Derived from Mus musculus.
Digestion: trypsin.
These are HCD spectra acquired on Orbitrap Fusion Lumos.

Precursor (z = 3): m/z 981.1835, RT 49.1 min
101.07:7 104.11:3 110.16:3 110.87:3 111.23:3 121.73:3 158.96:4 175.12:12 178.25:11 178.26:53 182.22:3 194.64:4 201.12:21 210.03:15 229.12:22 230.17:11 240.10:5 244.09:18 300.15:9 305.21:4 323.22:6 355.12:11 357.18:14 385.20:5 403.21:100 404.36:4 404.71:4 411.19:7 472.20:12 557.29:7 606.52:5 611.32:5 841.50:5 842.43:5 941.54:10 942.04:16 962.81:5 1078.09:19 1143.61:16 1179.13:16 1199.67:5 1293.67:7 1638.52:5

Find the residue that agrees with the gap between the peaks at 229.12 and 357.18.
Difference 128.06, in line with glutamine (Q) (residue mass 128.06).

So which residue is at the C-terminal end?
R, arginine.

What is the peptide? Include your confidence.
VEQDLAMGTDAEGEK(tmtpro)IK(tmtpro)DPMR, 0.99

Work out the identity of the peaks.
175.12: y1
403.21: y3
841.50: y9++
941.54: y11++
1078.09: y14++
1143.61: y15++
1179.13: y16++
229.12: b2
357.18: b3
472.20: b4
385.20: y3-H2O
201.12: a2
244.09: internal QD
300.15: internal DLA
101.07: immonium Q
305.21: intact tag
942.04: y11++ iso1

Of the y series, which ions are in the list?
y1, y3, y9, y11, y14, y15 and y16.

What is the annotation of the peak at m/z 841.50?
m/z 841.50 is labelled y9++, which refers to the last 9 residues (GEKIKDPMR), charge 2+.

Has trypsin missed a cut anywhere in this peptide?
The number of missed sites is 2: after K15 and K17.

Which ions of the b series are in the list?
b2, b3 and b4.